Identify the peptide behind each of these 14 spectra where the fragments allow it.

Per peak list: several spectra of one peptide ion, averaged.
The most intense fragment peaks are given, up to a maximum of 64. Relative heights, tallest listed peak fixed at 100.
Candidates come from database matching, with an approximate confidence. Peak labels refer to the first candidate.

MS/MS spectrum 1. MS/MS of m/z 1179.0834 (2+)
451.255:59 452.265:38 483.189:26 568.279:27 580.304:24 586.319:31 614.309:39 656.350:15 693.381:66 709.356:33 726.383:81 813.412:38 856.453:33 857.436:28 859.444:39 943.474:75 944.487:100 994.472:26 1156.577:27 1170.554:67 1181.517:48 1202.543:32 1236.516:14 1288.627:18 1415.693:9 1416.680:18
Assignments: 451.26 [y(3) +YLR]; 580.30 [y(4) +E]; 693.38 [y(5) +L]; 856.45 [y(6) +Y]; 943.47 [y(7) +S]; 1156.58 [y(10) +GGV]; 1415.69 [y(12) +QM]; 994.47 [y(17)++]; 726.38 [b(7)]; 813.41 [b(8) +S]; 709.36 [b(7)-NH3]; 1170.55 [precursor-NH3++]; 452.27 [y(3) iso1]
First choice: LNAAGWISEQMGGVSYLEYLR
Confidence: very high
Modifications: none | Calculated monoisotopic mass: 2356.1522 Da | Bonds covered: 10 of 20

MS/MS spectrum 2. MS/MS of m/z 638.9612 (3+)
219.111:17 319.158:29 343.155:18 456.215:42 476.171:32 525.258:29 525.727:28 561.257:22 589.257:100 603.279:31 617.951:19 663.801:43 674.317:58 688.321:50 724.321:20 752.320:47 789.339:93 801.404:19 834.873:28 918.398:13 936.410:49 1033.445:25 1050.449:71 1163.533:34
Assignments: 319.16 [y(3) +GDK]; 456.22 [y(4) +H]; 603.28 [y(5) +F]; 674.32 [y(6) +A]; 789.34 [y(7) +D]; 936.41 [y(8) +F]; 1050.45 [y(9) +N]; 525.73 [y(9)++]; 1163.53 [y(10) +L]; 663.80 [y(11)++ +Y]; 834.87 [y(14)++ +N(+0.98)NI]; 476.17 [b(4)]; 589.26 [b(5) +I]; 752.32 [b(6) +Y]; 918.40 [y(8)-H2O]; 525.26 [b(5)-CH4SO]; 688.32 [b(6)-CH4SO]; 801.40 [b(7)-CH4SO]; 219.11 [a(2)]; 561.26 [a(5)]; 724.32 [a(6)]; 343.16 [internal N(+0.98)NI]
First choice: M(+15.99)VN(+0.98)NIYLNFDAFHGDK
Confidence: low
Runners-up: M(+15.99)VNN(+0.98)IYLNFDAFHGDK (low)
The fragments leave the site open.

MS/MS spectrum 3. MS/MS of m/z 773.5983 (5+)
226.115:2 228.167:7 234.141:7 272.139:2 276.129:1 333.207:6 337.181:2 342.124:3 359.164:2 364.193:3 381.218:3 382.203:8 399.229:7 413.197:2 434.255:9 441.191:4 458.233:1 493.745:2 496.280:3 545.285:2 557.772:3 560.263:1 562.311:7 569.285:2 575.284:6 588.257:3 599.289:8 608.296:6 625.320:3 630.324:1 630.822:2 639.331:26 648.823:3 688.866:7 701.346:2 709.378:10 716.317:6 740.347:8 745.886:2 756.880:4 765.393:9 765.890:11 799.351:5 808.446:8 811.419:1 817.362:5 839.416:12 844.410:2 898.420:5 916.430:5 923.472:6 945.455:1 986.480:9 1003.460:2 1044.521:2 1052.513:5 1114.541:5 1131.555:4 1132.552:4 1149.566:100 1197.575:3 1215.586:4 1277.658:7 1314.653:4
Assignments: 234.14 [y(2) +SK]; 333.21 [y(3) +V]; 434.26 [y(4) +T]; 562.31 [y(5) +Q]; 709.38 [y(6) +F]; 808.45 [y(7) +V]; 923.47 [y(8) +D]; 1052.51 [y(9) +E]; 1149.57 [y(10) +P]; 575.28 [y(10)++]; 1277.66 [y(11) +K]; 639.33 [y(11)++]; 688.87 [y(12)++ +V]; 745.89 [y(13)++ +N]; 545.29 [y(5)-NH3]; 1131.56 [y(10)-H2O]; 630.32 [y(11)-H2O++]; 630.82 [y(11)-NH3++]; 765.39 [y(14)-H2O++]; 765.89 [y(14)-NH3++]; 228.17 [internal VK]; 276.13 [internal FQ]; 342.12 [internal PED]; 399.23 [internal VKGN]; 441.19 [internal PEDV]; 588.26 [internal PEDVF]; 716.32 [internal PEDVFQ]; 1132.55 [y(10)-H2O iso1]
First choice: (+42.01)-MEGVETFDIDLK(+42.01)EQK(+42.01)VTVKGNVKPEDVFQTVSK
Confidence: very low
Runners-up: (+42.01)-MEGVETFDIDLKEQK(+42.01)VTVK(+42.01)GNVKPEDVFQTVSK (very low); (+42.01)-MEGVETFDIDLK(+42.01)EQKVTVK(+42.01)GNVKPEDVFQTVSK (very low)
The fragments leave the site open.

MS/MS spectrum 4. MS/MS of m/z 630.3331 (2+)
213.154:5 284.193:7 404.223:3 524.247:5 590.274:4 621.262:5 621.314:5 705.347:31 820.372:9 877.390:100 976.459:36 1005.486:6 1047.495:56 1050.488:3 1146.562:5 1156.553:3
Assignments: 705.35 [y(6)]; 820.37 [y(7) +D]; 877.39 [y(8) +G]; 976.46 [y(9) +V]; 1047.50 [y(10) +A]; 524.25 [y(10)++]; 1146.56 [y(11) +V]; 213.15 [b(2) +LV]; 284.19 [b(3) +A]; 621.31 [precursor-H2O++]
First choice: LVAVGDSSQEVR
Confidence: very high
Modifications: none | Calculated monoisotopic mass: 1258.6517 Da | Bonds covered: 6 of 11

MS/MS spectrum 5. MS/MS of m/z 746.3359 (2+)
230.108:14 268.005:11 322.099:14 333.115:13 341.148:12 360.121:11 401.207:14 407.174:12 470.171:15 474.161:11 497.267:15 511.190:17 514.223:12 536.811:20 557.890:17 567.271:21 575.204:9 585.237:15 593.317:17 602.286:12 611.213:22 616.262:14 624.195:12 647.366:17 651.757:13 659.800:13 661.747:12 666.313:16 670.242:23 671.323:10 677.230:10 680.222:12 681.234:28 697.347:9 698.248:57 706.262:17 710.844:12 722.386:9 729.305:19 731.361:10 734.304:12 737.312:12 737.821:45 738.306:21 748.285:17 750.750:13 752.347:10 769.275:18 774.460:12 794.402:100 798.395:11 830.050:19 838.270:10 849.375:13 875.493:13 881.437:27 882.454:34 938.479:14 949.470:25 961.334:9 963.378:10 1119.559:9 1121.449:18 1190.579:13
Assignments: 401.21 [y(3) +PER]; 697.35 [y(6) +PAQ]; 794.40 [y(7) +P]; 881.44 [y(8) +S]; 602.29 [y(11)++ +ANH]; 659.80 [y(12)++ +D]; 360.12 [b(3) +(+42.01)-MDA]; 474.16 [b(4) +N]; 611.21 [b(5) +H]; 698.25 [b(6) +S]; 963.38 [b(9) +PPA]; 680.22 [b(6)-H2O]; 681.23 [b(6)-NH3]; 670.24 [a(6)]; 737.31 [precursor-H2O++]; 737.82 [precursor-NH3++]
First choice: (+42.01)-MDANHSPPAQPER
Confidence: very high
Modifications: acetylation on the N-terminus | Calculated monoisotopic mass: 1490.6572 Da | Bonds covered: 9 of 12

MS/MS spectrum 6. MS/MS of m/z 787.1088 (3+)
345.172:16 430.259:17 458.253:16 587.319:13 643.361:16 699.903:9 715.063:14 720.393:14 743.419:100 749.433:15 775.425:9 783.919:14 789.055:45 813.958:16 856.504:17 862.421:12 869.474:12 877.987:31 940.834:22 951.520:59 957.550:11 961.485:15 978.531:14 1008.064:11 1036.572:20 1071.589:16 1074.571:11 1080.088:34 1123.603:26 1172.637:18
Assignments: 743.42 [y(6)]; 856.50 [y(7) +I]; 957.55 [y(8) +T]; 1071.59 [y(9) +N]; 1172.64 [y(10) +T]; 643.36 [y(11)++ +I]; 699.90 [y(12)++ +I]; 749.43 [y(13)++ +V]; 813.96 [y(14)++ +E]; 877.99 [y(15)++ +Q]; 951.52 [y(16)++ +F]; 1008.06 [y(17)++ +L]; 1036.57 [y(18)++ +G]; 1080.09 [y(19)++ +S]; 720.39 [y(19)+++]; 1123.60 [y(20)++ +S]; 345.17 [b(4)]; 458.25 [b(5) +L]; 862.42 [b(8) +FQE]; 961.49 [b(9) +V]; 1074.57 [b(10) +I]; 869.47 [y(15)-NH3++]; 430.26 [a(5)]
First choice: LSSGLFQEVIITNTIPLKEEK
Confidence: very high
Modifications: none | Calculated monoisotopic mass: 2358.3046 Da | Bonds covered: 15 of 20

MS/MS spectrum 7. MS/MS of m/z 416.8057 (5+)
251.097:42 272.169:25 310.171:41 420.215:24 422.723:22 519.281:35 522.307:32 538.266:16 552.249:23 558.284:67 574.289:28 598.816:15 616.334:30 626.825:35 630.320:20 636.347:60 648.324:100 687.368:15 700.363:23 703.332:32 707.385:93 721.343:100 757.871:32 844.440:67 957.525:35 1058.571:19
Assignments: 272.17 [y(2) +PR]; 522.31 [y(4) +HL]; 636.35 [y(5) +N]; 707.39 [y(6) +A]; 844.44 [y(7) +H]; 422.72 [y(7)++]; 957.53 [y(8) +L]; 1058.57 [y(9) +T]; 626.83 [y(11)++ +GH]; 700.36 [y(12)++ +F]; 757.87 [y(13)++ +D]; 310.17 [y(5)-NH3++]
First choice: LSSDYDFGHTLHANHLPR
Confidence: very high
Modifications: none | Calculated monoisotopic mass: 2078.9922 Da | Bonds covered: 10 of 17

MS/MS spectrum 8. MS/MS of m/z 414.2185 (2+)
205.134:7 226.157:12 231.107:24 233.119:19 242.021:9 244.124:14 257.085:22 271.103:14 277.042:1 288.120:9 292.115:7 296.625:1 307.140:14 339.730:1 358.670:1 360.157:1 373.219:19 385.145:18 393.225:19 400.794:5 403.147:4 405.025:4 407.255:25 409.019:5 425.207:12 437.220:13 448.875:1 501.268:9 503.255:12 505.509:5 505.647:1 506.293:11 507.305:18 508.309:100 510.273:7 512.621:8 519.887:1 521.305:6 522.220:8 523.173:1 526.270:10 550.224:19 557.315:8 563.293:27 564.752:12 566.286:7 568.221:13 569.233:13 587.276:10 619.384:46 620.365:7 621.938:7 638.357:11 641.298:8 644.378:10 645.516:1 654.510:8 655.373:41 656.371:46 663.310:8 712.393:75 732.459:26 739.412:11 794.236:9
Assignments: 407.26 [y(3) +FLK]; 508.31 [y(4) +T]; 655.37 [y(5) +F]; 712.39 [y(6) +G]; 568.22 [b(5)]; 638.36 [y(5)-NH3]; 403.15 [b(4)-H2O]; 550.22 [b(5)-H2O]; 663.31 [b(6)-H2O]
First choice: N(+0.98)GFTFLK
Confidence: very high
Modifications: deamidation on N1 | Calculated monoisotopic mass: 826.4225 Da | Bonds covered: 5 of 6

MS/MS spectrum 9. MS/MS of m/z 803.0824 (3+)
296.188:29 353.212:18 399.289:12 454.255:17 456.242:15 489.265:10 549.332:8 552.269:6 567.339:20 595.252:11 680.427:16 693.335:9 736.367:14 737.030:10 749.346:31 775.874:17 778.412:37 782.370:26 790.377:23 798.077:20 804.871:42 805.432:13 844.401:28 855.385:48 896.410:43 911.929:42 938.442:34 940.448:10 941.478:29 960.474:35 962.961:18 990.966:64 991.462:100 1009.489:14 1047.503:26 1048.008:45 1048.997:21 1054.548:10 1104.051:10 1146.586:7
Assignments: 778.41 [y(7)]; 941.48 [y(8) +Y]; 1054.55 [y(9) +L]; 855.39 [y(15)++]; 911.93 [y(16)++ +I]; 990.97 [y(18)++ +GT]; 1047.50 [y(19)++ +L]; 1104.05 [y(20)++ +L]; 736.37 [y(20)+++]; 296.19 [b(3)-H2O]; 567.34 [b(6)-H2O]; 680.43 [b(7)-H2O]; 991.46 [y(18)++ iso1]; 1048.01 [y(19)++ iso1]
First choice: LSLLGTIC(+57.02)SSAYSLYGTYGKPR
Confidence: high
Modifications: carbamidomethylation on C8 | Calculated monoisotopic mass: 2406.2253 Da | Bonds covered: 8 of 21

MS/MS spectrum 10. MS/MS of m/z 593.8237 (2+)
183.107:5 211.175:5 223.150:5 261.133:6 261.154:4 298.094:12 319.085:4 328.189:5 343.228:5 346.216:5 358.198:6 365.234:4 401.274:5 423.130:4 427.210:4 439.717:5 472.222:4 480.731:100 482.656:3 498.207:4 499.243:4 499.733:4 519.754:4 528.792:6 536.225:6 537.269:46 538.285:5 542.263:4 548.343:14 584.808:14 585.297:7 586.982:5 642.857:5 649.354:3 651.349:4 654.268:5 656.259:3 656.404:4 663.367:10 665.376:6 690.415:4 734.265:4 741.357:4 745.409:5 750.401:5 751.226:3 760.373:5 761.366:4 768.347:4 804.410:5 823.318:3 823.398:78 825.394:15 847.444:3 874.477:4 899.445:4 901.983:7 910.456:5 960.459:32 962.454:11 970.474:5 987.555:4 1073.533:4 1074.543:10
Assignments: 401.27 [y(3) +LIR]; 548.34 [y(4) +F]; 663.37 [y(5) +D]; 823.40 [y(6) +C(+57.02)]; 960.46 [y(7) +H]; 480.73 [y(7)++]; 1073.53 [y(8) +L]; 537.27 [y(8)++]; 472.22 [y(7)-NH3++]; 346.22 [b(3)-H2O]; 768.35 [b(6)-H2O]; 584.81 [precursor-H2O++]; 585.30 [precursor-NH3++]; 261.15 [internal FL]; 298.09 [internal HC(+57.02)]; 423.13 [internal C(+57.02)DF]
First choice: LLHC(+57.02)DFLIR
Confidence: very high
Modifications: carbamidomethylation on C4 | Calculated monoisotopic mass: 1185.6328 Da | Bonds covered: 6 of 8

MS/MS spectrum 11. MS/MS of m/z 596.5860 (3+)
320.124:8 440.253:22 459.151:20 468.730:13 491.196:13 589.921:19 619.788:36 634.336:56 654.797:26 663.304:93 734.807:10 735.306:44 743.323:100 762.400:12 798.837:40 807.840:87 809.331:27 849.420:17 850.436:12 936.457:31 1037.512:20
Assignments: 440.25 [y(4)]; 634.34 [y(6) +GH]; 762.40 [y(7) +Q]; 849.42 [y(8) +S]; 936.46 [y(9) +S]; 468.73 [y(9)++]; 1037.51 [y(10) +T]; 619.79 [y(12)++ +NS]; 663.30 [y(13)++ +S]; 743.32 [y(14)++ +C(+57.02)]; 807.84 [y(15)++ +E]; 654.80 [y(13)-NH3++]; 734.81 [y(14)-NH3++]; 798.84 [y(15)-H2O++]; 850.44 [y(8) iso1]
First choice: (+42.01)-MEC(+57.02)SNSTSSQGHHVGK
Confidence: very high
Modifications: acetylation on the N-terminus and carbamidomethylation on C3 | Calculated monoisotopic mass: 1786.7363 Da | Bonds covered: 10 of 15

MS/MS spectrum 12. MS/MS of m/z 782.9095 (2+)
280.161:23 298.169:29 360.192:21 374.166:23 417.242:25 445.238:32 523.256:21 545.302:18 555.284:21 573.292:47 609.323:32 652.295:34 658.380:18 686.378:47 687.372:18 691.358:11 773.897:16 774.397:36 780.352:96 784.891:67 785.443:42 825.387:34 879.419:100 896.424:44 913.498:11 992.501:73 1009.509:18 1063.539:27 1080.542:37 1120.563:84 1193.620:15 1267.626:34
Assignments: 360.19 [y(3) +ANR]; 523.26 [y(4) +Y]; 652.30 [y(5) +E]; 780.35 [y(6) +Q]; 879.42 [y(7) +V]; 992.50 [y(8) +L]; 1063.54 [y(9) +A]; 1120.56 [y(10) +G]; 1267.63 [y(11) +F]; 298.17 [b(3) +PSL]; 445.24 [b(4) +F]; 573.29 [b(6) +GA]; 686.38 [b(7) +L]; 785.44 [b(8) +V]; 913.50 [b(9) +Q]; 280.16 [b(3)-H2O]; 555.28 [b(6)-H2O]; 417.24 [a(4)]; 545.30 [a(6)]; 658.38 [a(7)]; 773.90 [precursor-H2O++]; 687.37 [b(7) iso1]
First choice: PSLFGALVQEYANR
Confidence: very high
Modifications: none | Calculated monoisotopic mass: 1563.8045 Da | Bonds covered: 9 of 13

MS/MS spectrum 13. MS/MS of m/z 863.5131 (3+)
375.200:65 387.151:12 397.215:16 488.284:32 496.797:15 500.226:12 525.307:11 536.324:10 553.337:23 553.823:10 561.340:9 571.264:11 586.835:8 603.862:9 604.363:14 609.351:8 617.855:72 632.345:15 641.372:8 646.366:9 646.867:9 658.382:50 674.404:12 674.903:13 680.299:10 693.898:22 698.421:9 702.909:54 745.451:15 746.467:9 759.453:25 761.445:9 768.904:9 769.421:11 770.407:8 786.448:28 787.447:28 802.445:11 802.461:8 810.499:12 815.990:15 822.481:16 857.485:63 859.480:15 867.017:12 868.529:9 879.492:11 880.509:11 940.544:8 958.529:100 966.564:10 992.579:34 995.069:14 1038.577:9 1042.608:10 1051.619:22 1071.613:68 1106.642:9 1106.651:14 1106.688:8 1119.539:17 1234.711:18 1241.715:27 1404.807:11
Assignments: 375.20 [y(3) +PMK]; 488.28 [y(4) +L]; 658.38 [y(6) +GL]; 786.45 [y(7) +Q]; 857.49 [y(8) +A]; 958.53 [y(9) +T]; 1071.61 [y(10) +L]; 1241.72 [y(12) +GI]; 940.54 [y(18)++]; 397.22 [b(3) +PLW]; 525.31 [b(4) +K]; 822.48 [b(7) +PSI]; 879.49 [b(8) +G]; 992.58 [b(9) +I]; 496.80 [b(9)++]; 553.34 [b(10)++ +L]; 1234.71 [b(11) +E]; 617.86 [b(11)++]; 674.40 [b(12)++ +L]; 1404.81 [b(13) +G]; 702.91 [b(13)++]; 759.45 [b(14)++ +I]; 815.99 [b(15)++ +L]; 641.37 [y(6)-NH3]; 769.42 [y(7)-NH3]; 604.36 [b(5)-H2O]; 609.35 [b(11)-NH3++]; 693.90 [b(13)-H2O++]; 1042.61 [b(20)-NH3++]; 674.90 [b(12)++ iso1]; 787.45 [y(7) iso1]; 880.51 [b(8) iso1]
First choice: PLWKPSIGILELGILTAQGLLPMK
Confidence: very high
Modifications: none | Calculated monoisotopic mass: 2587.5175 Da | Bonds covered: 17 of 23

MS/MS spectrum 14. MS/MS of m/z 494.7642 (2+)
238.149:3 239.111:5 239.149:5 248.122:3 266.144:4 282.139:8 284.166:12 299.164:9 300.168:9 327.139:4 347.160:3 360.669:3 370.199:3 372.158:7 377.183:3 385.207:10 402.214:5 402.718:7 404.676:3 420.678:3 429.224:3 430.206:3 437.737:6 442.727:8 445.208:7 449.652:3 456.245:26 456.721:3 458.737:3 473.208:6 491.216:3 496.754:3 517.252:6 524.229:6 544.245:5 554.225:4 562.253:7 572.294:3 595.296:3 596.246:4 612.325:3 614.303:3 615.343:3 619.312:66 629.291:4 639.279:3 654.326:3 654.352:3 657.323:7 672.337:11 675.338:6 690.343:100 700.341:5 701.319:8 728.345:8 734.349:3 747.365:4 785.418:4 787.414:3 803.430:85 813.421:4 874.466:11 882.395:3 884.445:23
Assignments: 284.17 [y(2) +HK]; 385.21 [y(3) +T]; 456.25 [y(4) +A]; 619.31 [y(5) +Y]; 690.34 [y(6) +A]; 803.43 [y(7) +L]; 402.21 [y(7)++]; 874.47 [y(8) +A]; 437.74 [y(8)++]; 299.16 [b(3) +NAL]; 370.20 [b(4) +A]; 672.34 [y(6)-H2O]; 785.42 [y(7)-H2O]; 429.22 [y(8)-NH3++]; 282.14 [b(3)-NH3]; 239.11 [internal TH]; 473.21 [internal YATH]
First choice: NALAYATHK
Confidence: very high
Modifications: none | Calculated monoisotopic mass: 987.5138 Da | Bonds covered: 7 of 8

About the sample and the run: Taxonomy: Zea mays. Spectra were acquired by CID fragmentation.